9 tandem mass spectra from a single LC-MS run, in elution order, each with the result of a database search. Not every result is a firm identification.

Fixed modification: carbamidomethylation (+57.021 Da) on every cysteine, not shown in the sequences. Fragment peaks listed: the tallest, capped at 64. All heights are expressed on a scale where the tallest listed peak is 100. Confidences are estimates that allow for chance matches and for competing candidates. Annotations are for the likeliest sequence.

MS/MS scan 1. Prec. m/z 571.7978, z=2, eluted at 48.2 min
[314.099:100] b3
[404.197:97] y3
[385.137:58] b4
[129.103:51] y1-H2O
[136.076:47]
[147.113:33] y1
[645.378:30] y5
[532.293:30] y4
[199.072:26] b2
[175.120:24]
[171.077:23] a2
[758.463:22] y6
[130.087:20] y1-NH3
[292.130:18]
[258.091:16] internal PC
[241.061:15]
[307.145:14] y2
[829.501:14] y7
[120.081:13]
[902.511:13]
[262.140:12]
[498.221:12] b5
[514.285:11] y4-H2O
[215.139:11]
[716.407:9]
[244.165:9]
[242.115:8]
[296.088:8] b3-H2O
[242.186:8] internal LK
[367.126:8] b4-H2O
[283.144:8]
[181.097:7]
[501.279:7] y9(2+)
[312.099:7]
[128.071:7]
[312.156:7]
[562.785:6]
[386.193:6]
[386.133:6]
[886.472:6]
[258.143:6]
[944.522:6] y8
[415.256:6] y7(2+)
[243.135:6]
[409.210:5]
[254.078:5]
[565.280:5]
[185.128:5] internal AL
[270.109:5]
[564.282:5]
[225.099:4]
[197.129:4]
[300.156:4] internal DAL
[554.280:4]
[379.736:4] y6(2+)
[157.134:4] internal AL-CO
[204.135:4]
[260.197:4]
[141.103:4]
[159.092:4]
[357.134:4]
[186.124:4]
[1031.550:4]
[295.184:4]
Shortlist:
  [Delta:H(2)C(2)]-DGDALLKPCK (probable, 85%)
  other (unlikely, 15%)

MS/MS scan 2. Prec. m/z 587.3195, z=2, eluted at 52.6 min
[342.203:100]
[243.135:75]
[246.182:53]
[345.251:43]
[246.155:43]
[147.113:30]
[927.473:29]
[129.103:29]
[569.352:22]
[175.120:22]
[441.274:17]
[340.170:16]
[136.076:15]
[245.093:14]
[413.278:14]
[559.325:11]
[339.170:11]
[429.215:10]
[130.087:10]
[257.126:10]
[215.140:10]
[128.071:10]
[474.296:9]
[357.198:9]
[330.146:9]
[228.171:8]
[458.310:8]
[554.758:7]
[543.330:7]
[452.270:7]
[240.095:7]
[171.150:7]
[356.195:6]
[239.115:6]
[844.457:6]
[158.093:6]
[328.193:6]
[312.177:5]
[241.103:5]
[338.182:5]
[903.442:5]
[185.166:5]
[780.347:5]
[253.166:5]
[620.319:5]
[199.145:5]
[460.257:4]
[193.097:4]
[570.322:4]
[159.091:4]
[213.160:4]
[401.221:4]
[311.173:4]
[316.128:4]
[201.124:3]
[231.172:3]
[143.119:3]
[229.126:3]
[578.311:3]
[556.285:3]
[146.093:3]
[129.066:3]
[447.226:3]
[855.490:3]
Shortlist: none found

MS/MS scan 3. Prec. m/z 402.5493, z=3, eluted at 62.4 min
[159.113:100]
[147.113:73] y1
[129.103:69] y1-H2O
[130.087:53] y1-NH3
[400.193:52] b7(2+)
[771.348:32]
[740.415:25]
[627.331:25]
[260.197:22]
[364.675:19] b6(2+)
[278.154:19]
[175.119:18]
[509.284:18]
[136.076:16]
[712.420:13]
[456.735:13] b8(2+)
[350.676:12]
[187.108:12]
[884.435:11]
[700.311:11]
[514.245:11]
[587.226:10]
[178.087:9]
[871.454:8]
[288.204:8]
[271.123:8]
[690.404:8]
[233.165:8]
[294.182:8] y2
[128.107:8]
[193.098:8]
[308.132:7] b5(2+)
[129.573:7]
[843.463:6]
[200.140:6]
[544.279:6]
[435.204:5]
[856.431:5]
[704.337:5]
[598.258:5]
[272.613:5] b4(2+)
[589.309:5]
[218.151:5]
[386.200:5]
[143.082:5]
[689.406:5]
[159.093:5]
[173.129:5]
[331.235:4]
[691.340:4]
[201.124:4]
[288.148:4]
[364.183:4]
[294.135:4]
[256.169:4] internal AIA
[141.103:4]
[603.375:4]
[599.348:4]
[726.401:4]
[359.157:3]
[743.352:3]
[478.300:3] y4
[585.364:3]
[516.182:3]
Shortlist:
  M[Oxidation]RE[Dehydrated]EAIALFK (possible, 45%)
  M[Oxidation]REE[Dehydrated]AIALFK (possible, 45%)
The site of the modification is ambiguous.

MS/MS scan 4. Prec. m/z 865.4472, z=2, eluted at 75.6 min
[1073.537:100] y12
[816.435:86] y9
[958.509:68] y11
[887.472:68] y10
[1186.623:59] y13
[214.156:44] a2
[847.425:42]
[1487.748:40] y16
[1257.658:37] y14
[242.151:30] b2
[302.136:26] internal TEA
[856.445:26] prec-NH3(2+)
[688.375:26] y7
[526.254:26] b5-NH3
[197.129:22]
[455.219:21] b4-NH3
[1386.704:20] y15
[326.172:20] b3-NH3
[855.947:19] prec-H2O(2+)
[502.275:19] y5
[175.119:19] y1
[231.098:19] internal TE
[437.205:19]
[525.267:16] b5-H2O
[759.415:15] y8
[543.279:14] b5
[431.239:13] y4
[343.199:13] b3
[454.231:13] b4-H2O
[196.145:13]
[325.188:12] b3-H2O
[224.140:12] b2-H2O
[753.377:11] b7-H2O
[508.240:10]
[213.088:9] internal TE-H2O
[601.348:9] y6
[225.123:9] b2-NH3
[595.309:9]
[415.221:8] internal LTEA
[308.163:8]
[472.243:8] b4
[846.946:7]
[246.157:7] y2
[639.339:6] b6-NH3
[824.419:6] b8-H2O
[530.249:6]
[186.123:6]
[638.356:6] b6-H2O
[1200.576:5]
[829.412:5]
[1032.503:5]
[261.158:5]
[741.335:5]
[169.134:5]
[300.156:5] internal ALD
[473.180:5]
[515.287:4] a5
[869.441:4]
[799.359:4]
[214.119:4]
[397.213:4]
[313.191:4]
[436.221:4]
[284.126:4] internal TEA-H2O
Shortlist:
  QLTEALDAAGASVAGQAR at M+1 (confident, 99%)

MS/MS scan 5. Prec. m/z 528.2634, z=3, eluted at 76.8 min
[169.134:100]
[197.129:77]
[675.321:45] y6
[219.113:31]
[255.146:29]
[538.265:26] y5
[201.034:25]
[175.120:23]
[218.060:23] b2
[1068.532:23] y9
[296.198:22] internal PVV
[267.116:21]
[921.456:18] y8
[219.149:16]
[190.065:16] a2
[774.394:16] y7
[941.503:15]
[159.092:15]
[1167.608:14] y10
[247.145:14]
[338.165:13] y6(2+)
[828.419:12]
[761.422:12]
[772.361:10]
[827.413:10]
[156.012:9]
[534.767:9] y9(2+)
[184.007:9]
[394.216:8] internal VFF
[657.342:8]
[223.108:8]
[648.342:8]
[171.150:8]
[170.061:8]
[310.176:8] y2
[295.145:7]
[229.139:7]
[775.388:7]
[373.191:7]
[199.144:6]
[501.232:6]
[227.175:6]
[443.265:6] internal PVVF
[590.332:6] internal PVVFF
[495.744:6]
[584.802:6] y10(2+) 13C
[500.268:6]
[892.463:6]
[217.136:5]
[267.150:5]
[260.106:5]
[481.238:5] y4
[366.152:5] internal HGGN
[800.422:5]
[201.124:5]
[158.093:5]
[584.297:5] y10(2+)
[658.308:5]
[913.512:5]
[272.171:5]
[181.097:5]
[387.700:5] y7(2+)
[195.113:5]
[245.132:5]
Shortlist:
  GCPVVFFVHGGNYK at M+2 (confident, 99%)

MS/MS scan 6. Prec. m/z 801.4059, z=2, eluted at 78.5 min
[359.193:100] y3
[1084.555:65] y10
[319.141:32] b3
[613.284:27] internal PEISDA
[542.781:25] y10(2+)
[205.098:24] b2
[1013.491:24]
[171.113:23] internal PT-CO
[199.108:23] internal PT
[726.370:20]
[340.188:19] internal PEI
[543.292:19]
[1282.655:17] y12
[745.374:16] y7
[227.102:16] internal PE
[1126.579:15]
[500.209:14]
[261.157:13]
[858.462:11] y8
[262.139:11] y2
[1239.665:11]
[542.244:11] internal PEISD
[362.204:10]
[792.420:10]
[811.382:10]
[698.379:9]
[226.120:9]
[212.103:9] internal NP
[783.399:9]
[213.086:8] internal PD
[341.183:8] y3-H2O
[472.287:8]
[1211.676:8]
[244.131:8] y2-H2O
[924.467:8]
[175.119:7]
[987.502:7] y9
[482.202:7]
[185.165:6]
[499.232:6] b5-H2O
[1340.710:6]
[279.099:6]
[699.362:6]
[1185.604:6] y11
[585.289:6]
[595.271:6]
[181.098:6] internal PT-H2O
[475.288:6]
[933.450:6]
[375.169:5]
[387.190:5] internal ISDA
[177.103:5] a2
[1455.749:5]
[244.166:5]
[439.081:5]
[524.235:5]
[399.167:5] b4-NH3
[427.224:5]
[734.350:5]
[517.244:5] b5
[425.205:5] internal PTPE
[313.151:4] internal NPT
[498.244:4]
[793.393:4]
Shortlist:
  FGNPTPEISDAIPDK at M+1 (probable, 90%)

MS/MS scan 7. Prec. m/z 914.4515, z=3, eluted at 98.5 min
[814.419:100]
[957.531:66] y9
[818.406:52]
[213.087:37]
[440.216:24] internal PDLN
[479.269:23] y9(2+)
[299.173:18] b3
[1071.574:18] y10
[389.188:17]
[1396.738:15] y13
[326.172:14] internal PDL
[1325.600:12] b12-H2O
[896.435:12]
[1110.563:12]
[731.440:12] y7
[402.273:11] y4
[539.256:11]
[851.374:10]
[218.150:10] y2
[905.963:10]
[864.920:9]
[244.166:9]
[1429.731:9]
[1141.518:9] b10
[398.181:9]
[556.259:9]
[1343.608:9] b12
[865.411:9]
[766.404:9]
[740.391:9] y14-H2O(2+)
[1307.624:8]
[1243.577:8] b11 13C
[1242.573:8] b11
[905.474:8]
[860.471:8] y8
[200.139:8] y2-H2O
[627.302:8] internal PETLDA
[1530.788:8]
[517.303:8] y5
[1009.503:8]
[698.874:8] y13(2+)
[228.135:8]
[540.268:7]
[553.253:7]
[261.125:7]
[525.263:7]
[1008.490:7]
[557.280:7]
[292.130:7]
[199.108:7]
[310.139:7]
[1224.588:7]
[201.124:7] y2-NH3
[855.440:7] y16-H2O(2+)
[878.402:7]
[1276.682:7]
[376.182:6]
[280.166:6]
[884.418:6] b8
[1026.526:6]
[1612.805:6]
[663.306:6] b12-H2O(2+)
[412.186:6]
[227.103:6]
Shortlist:
  ANIMM[Oxidation]AVHQETTPDLNPETLDALAK at M+2 (possible, 50%)
  ANIM[Oxidation]MAVHQETTPDLNPETLDALAK at M+2 (possible, 40%)
The site of the modification is ambiguous.

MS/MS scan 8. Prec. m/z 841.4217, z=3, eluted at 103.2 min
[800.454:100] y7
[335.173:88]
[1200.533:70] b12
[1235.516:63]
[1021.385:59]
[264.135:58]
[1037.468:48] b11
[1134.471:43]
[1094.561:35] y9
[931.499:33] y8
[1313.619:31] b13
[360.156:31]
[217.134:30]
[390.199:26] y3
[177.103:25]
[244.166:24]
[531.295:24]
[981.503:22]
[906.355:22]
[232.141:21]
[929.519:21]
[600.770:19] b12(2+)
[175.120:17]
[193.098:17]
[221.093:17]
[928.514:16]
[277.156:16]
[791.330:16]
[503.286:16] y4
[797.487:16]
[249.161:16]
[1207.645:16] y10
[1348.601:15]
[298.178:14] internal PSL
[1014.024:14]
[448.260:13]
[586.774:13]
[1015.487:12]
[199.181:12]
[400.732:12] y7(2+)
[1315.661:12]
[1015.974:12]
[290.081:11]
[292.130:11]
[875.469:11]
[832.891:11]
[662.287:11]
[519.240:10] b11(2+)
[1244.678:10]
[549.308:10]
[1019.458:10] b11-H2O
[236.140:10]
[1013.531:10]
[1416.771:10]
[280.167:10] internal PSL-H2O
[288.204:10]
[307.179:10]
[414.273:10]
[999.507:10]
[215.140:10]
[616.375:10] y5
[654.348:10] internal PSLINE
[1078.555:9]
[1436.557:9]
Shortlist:
  LQGAAHGDDTAYIIYMPSLINEK at M+2 (probable, 90%)

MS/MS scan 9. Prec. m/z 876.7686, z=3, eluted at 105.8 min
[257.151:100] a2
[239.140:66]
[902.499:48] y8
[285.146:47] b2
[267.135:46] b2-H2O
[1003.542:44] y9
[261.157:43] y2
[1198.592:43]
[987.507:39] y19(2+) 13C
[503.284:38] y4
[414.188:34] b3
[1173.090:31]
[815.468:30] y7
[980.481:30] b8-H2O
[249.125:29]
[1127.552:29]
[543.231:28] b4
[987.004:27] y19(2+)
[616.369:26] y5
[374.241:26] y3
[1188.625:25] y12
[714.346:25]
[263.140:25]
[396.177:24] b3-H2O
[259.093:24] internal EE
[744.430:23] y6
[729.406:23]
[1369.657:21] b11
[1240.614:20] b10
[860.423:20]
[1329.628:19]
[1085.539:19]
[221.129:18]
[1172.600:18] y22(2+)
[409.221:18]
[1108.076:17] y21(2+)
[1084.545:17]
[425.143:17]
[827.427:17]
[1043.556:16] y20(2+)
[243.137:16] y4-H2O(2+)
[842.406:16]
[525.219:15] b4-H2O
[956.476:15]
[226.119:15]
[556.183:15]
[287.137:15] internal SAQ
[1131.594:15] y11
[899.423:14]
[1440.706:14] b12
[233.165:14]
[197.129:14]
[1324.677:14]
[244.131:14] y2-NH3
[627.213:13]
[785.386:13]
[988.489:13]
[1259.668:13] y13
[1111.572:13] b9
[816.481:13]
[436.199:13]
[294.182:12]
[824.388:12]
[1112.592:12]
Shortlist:
  [Acetyl]-ELEELGERLEEAGGATSAQIELNK (possible, 45%)
  other (possible, 55%)

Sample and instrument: Species of origin: Bombyx mori. Sample conditions: material: whole animal; time: pupa, day 3 post-pupation; stage: pupa. Proteins were proteolysed with trypsin. Spectra were recorded on Orbitrap Exploris 480 using HCD fragmentation.